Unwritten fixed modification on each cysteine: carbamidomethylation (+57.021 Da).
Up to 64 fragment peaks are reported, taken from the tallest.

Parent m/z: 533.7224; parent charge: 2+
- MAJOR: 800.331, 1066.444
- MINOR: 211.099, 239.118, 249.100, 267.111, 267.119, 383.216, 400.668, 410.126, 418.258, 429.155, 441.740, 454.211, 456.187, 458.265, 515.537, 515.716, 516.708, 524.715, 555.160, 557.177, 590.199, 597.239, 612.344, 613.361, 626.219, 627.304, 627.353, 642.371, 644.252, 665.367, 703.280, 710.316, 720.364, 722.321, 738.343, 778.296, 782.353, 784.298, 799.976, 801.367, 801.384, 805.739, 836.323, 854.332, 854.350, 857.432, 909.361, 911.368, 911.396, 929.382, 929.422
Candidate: HEPIGY(+79.97)DR
ID confidence: 99%
Mods: phosphorylation on Y6
Molecular formula: C43H64N13O17P
Calculated monoisotopic mass: 1065.4281 Da
Error: +2.0 ppm
Bonds covered: 4 of 7
Protein match: Nucleosome-remodeling factor subunit BPTF (BPTF, Q12830)
Protein's organism: Homo sapiens
Fragment ions: {"a2": 239.118, "b2-H2O": 249.100, "b2": 267.111, "y6++": 400.668, "y7-H2O++": 456.187, "p-H2O++": 524.715, "y4": 590.199, "internal-PIGY(+79.97)D": 626.219, "y5": 703.280, "y6": 800.331, "y7-H2O": 911.368, "y7": 929.382, "p": 1066.444}

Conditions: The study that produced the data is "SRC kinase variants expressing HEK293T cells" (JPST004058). The analysed material came from Homo sapiens. Conditions of this sample: strain: HEK293T; material: cell lysate; extract: TiO2 phosphopeptide enrichment. The proteins underwent trypsin digestion.